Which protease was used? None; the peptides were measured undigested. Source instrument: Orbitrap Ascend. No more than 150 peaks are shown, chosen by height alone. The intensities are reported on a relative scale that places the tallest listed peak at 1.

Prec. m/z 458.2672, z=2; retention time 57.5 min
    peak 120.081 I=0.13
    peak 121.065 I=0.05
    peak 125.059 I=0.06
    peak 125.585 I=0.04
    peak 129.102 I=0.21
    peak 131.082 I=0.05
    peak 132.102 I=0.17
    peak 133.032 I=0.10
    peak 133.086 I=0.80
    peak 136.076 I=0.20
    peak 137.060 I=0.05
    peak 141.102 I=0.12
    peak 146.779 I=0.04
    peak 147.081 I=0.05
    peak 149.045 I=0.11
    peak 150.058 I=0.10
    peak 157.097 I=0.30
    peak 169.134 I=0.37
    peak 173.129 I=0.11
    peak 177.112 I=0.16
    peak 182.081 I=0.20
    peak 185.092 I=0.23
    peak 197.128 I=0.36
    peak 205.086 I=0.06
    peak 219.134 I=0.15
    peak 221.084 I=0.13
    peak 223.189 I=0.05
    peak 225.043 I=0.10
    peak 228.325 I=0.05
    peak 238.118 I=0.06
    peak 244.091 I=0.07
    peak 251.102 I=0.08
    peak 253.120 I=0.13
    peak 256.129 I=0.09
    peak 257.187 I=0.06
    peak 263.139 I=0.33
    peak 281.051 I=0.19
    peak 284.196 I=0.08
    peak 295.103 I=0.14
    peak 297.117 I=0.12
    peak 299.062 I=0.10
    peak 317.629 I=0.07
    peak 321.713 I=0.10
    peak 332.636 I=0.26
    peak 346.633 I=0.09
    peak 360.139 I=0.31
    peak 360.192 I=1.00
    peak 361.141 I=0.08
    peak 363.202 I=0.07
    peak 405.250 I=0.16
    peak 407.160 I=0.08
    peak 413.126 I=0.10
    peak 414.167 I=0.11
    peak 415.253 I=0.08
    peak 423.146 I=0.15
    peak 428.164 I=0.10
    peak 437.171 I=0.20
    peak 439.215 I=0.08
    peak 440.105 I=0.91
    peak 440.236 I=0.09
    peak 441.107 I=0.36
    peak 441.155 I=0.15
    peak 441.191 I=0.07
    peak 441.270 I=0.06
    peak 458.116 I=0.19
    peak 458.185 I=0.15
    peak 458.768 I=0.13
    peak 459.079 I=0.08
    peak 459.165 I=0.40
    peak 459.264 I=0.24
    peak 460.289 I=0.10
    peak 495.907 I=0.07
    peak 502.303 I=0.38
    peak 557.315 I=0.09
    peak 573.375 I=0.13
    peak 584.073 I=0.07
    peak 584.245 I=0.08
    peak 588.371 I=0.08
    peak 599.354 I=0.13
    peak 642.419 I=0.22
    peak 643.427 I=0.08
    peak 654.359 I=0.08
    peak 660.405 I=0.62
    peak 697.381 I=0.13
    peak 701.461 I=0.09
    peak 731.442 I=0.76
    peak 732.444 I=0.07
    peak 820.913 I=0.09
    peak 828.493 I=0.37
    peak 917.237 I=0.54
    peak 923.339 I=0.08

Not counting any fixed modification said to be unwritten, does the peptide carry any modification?
Modifications to report: none.

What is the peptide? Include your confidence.
SPASLARTL (high, 99%)

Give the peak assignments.
132.102 is y1+, 157.097 is a2+, 185.092 is b2+, 238.118 is b3-H2O+, 256.129 is b3+, 460.289 is y4+, 573.375 is y5+, 660.405 is y6+, 731.442 is y7+, 732.444 is y7+ iso1, 828.493 is y8+

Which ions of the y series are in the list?
y1, y4, y5, y6, y7 and y8.

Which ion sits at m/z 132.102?
It is y1+ at m/z 132.102: the last residue (L), charge 1+.

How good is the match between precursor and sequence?
Compared with the calculated m/z (458.2665), the error amounts to +1.4 ppm.